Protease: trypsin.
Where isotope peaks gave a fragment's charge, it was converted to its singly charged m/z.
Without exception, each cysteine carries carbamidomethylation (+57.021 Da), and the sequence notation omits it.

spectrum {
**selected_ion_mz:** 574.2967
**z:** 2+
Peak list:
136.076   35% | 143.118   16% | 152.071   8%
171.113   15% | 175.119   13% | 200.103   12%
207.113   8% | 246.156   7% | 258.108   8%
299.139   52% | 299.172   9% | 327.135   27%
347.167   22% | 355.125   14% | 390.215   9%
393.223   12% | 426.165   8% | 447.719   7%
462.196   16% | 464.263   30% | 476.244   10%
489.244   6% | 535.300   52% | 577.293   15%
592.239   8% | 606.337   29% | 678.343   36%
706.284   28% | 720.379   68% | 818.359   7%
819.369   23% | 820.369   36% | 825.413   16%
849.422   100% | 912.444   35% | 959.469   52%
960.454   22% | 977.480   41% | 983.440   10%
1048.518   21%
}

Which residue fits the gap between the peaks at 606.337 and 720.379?
Between the peaks lies a gap of 114.042, matching asparagine (N), for which the residue mass is 114.043.

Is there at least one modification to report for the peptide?
No modifications to list.

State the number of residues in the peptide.
11 residues.

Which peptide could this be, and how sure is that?
VAQENAAAFAR
Estimated confidence: very strong

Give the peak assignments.
849.422 (y8), 720.379 (y7), 959.469 (y9-H2O), 535.300 (y5), 977.480 (y9), 464.263 (y4), 606.337 (y6), 960.454 (y9-NH3), 1048.518 (y10), 143.118 (a2), 171.113 (b2), 175.119 (y1), 393.223 (y3), 200.103 (int(AQ)), 299.172 (b3), 258.108 (int(QE)), 246.156 (y2), 489.244 (y9²⁺)